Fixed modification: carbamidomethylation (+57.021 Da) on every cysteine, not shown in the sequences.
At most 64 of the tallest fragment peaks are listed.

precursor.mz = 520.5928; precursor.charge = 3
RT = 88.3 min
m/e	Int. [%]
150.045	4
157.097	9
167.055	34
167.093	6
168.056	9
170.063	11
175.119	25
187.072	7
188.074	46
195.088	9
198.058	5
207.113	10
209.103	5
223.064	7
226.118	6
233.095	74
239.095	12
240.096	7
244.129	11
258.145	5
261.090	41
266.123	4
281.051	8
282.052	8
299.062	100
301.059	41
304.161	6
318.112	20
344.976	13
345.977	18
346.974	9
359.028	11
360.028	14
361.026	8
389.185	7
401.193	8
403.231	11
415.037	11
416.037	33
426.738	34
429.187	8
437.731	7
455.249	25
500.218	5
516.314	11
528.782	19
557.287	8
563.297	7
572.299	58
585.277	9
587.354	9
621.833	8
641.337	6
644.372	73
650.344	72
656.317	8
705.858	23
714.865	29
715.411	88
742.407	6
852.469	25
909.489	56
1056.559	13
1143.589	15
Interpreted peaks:
- internal-GV, 157.097
- internal-GH-CO, 167.093
- y1, 175.119
- internal-EG, 187.072
- internal-GH, 195.088
- internal-HA, 209.103
- internal-GVS-H2O, 226.118
- a2, 233.095
- internal-GVS, 244.129
- b2, 261.090
- internal-GHA, 266.123
- y2, 304.161
- b3, 318.112
- y3, 403.231
- y8^2+, 426.738
- internal-SFGH, 429.187
- y9^2+, 455.249
- y4, 516.314
- y10^2+, 528.782
- y11-H2O^2+, 563.297
- y11^2+, 572.299
- y5, 587.354
- y12^2+, 621.833
- y13-H2O^2+, 641.337
- y6, 644.372
- y13^2+, 650.344
- y14-H2O^2+, 705.858
- y14^2+, 714.865
- y7, 715.411
- y8, 852.469
- y9, 909.489
- y10, 1056.559
- y11, 1143.589
Suggested sequence: MEGVSFGHAGAIVER [almost certain]
Chemical formula: C67H106N20O21S; Calculated mass: 1558.7562 Da; Precursor error: +0.2 ppm; Bonds covered: 14 of 14; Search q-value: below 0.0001; Protein's organism: Aquifex aeolicus; Order taken from the database: none

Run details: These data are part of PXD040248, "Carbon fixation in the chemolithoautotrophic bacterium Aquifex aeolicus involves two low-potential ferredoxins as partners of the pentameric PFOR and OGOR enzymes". Sample source (organism): Aquifex aeolicus. Conditions of this sample: strain: VF5; material: cells; medium: SME mineral medium with thiosulfate under H2/CO2; time: late exponential phase; extract: total protein extract (5% SDS), S-Trap digestion. Proteins were subjected to digestion with trypsin. Setup: Q Exactive, HCD.